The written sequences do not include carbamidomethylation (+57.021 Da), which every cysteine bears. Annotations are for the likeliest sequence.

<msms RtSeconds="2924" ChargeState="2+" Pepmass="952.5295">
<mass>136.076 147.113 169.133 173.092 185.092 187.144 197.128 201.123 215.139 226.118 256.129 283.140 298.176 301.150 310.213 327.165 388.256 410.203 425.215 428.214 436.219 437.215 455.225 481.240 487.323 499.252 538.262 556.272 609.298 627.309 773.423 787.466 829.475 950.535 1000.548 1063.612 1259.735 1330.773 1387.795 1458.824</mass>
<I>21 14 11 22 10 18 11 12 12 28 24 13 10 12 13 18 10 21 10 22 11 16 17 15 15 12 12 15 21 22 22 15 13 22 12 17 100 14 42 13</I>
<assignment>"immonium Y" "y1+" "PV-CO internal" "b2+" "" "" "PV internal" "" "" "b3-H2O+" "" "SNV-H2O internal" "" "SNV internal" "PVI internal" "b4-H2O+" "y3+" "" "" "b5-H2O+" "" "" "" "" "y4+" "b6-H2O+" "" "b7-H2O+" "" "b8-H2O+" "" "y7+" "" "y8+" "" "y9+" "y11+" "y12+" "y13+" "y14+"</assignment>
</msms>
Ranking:
1. ATATTAGAPVIYSNVVQIK, 99%
Modified residues: none; Mass error: +1.6 ppm; Share of listed intensity explained: 65%; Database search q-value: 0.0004; Observed mass: 1903.044 Da; Stretches of unproven order: A1-T2, A3-T5, P9-V10, S13-V15, Q17-I18

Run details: Protein cleavage by trypsin. Mass spectrometer used: Q Exactive HF.